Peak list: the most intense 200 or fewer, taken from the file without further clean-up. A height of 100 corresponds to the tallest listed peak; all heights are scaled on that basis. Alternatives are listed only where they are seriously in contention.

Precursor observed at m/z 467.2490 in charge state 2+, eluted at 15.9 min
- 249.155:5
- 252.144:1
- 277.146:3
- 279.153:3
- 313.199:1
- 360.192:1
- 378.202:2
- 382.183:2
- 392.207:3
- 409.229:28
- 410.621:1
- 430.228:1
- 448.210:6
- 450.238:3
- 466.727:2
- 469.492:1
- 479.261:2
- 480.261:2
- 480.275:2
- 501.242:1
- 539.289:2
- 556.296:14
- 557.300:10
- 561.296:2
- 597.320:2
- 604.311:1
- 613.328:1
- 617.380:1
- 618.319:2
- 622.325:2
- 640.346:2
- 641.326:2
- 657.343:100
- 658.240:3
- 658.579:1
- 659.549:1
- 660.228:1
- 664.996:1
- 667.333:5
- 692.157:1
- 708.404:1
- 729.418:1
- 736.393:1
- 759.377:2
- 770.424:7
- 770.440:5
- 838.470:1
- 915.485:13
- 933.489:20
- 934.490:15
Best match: YLTFPHR, 99%
Elemental formula: C45H64N12O10
Share of listed intensity explained: 74%
Peak annotations:
ion	m/z
y3	409.229
y4	556.296
y5	657.343
y6	770.424
b3	378.202
b5	622.325
b6	759.377
y3-NH3	392.207
b3-H2O	360.192
b5-H2O	604.311
a2	249.155
parent	933.489
int FPH	382.183
y4+i	557.300
parent+i	934.490

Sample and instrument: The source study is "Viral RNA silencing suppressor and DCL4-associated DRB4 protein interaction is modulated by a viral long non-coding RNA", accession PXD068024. The specimen is from Nicotiana benthamiana. The proteins had been digested by trypsin.